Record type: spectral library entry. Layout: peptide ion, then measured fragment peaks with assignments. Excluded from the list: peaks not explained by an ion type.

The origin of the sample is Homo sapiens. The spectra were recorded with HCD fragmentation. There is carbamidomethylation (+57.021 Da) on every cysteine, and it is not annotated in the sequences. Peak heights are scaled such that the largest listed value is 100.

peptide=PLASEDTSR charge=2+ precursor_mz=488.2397
MZ=175.119 | ab=3.3 | label=y1
MZ=183.149 | ab=87.5 | label=a2
MZ=211.144 | ab=39.9 | label=b2
MZ=282.182 | ab=2.9 | label=b3
MZ=363.197 | ab=21.5 | label=y3
MZ=478.227 | ab=4.4 | label=y4
MZ=607.269 | ab=4.5 | label=y5
MZ=694.297 | ab=35.6 | label=y6
MZ=747.326 | ab=6.2 | label=y7-H2O
MZ=765.337 | ab=100.0 | label=y7
MZ=878.416 | ab=27.5 | label=y8
ID confidence: 0.99

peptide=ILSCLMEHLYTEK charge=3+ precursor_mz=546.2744
MZ=129.102 | ab=39.5 | label=y1-H2O
MZ=130.086 | ab=15.8 | label=y1-NH3
MZ=133.042 | ab=17.3 | label=imm. C(cam)
MZ=136.076 | ab=47.7 | label=imm. Y
MZ=147.112 | ab=22.0 | label=y1
MZ=199.180 | ab=100.0 | label=a2
MZ=227.175 | ab=24.5 | label=b2
MZ=258.143 | ab=6.7 | label=y2-H2O
MZ=276.155 | ab=7.0 | label=y2
MZ=343.142 | ab=5.9 | label=int(LSC-H2O)
MZ=361.154 | ab=30.0 | label=int(LSC)
MZ=377.202 | ab=24.9 | label=y3
MZ=511.233 | ab=5.8 | label=int(LMEH)
MZ=540.265 | ab=17.5 | label=y4
MZ=582.291 | ab=6.3 | label=y9++
MZ=653.347 | ab=6.4 | label=y5
MZ=662.310 | ab=8.3 | label=y10++
MZ=705.823 | ab=65.0 | label=y11++
MZ=753.353 | ab=5.4 | label=y12-H2O++
MZ=762.358 | ab=7.8 | label=y12++
MZ=790.411 | ab=38.7 | label=y6
MZ=919.452 | ab=26.0 | label=y7
MZ=1050.490 | ab=40.4 | label=y8
MZ=1163.574 | ab=22.3 | label=y9
ID confidence: 0.99

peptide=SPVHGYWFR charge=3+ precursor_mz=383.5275
MZ=110.072 | ab=71.1 | label=imm. H
MZ=136.076 | ab=25.1 | label=imm. Y
MZ=157.097 | ab=14.9 | label=a2
MZ=159.092 | ab=28.7 | label=imm. W
MZ=175.119 | ab=16.7 | label=y1
MZ=322.187 | ab=31.6 | label=y2
MZ=433.210 | ab=92.0 | label=y6++
MZ=508.266 | ab=83.5 | label=y3
MZ=728.355 | ab=100.0 | label=y5
ID confidence: 0.99

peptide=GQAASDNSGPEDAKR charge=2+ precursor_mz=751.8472
MZ=169.060 | ab=12.8 | label=b2-NH3
MZ=175.118 | ab=21.4 | label=y1
MZ=186.088 | ab=81.9 | label=b2
MZ=257.125 | ab=100.0 | label=b3
MZ=374.251 | ab=49.4 | label=y3
MZ=588.264 | ab=19.9 | label=y11++
MZ=623.789 | ab=19.7 | label=y12++
MZ=659.302 | ab=24.2 | label=y13++
MZ=715.369 | ab=28.3 | label=y6
MZ=743.337 | ab=19.6 | label=precursor-NH3++
MZ=772.396 | ab=30.2 | label=y7
MZ=859.416 | ab=20.0 | label=y8
MZ=973.476 | ab=55.4 | label=y9
MZ=1088.502 | ab=25.0 | label=y10
MZ=1175.528 | ab=72.3 | label=y11
MZ=1317.592 | ab=27.8 | label=y13
ID confidence: 0.99

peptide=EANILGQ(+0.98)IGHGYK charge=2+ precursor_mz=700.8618
MZ=102.055 | ab=8.3 | label=a1
MZ=110.071 | ab=13.3 | label=imm. H
MZ=129.102 | ab=3.9 | label=y1-H2O
MZ=130.086 | ab=3.3 | label=y1-NH3
MZ=136.076 | ab=1.8 | label=imm. Y
MZ=147.113 | ab=8.9 | label=y1
MZ=167.093 | ab=2.7 | label=int(GH-CO)
MZ=173.092 | ab=16.3 | label=a2
MZ=183.077 | ab=25.3 | label=b2-H2O
MZ=186.087 | ab=11.7 | label=int(AN)
MZ=195.088 | ab=6.5 | label=int(GH)
MZ=199.181 | ab=2.5 | label=int(IL-CO)
MZ=200.139 | ab=28.3 | label=int(NI-CO)
MZ=201.087 | ab=23.3 | label=b2
MZ=227.175 | ab=2.0 | label=int(IL)
MZ=228.135 | ab=12.8 | label=int(NI)
MZ=243.134 | ab=3.1 | label=int(Q(+0.98)I)
MZ=252.109 | ab=3.7 | label=int(GHG)
MZ=287.135 | ab=2.4 | label=a3
MZ=297.120 | ab=65.6 | label=b3-H2O
MZ=298.104 | ab=4.1 | label=b3-NH3
MZ=299.172 | ab=5.6 | label=int(ANI)
MZ=300.155 | ab=3.3 | label=int(LGQ(+0.98))
MZ=308.172 | ab=3.3 | label=int(IGH)
MZ=310.177 | ab=3.2 | label=y2
MZ=315.130 | ab=95.1 | label=b3
MZ=341.219 | ab=2.8 | label=int(NIL)
MZ=358.152 | ab=3.0 | label=int(HGY)
MZ=367.198 | ab=14.7 | label=y3
MZ=400.219 | ab=21.9 | label=a4
MZ=410.204 | ab=8.8 | label=b4-H2O
MZ=411.188 | ab=1.3 | label=b4-NH3
MZ=415.173 | ab=3.4 | label=int(GHGY)
MZ=428.214 | ab=18.0 | label=b4
MZ=430.718 | ab=1.5 | label=y8++
MZ=486.248 | ab=3.1 | label=y4-H2O
MZ=487.259 | ab=4.2 | label=y9++
MZ=504.257 | ab=21.4 | label=y4
MZ=561.279 | ab=26.3 | label=y5
MZ=674.363 | ab=19.6 | label=y6
MZ=803.405 | ab=9.1 | label=y7
MZ=860.428 | ab=100.0 | label=y8
MZ=973.511 | ab=91.0 | label=y9
MZ=1086.594 | ab=12.3 | label=y10
MZ=1200.642 | ab=6.2 | label=y11
ID confidence: 0.99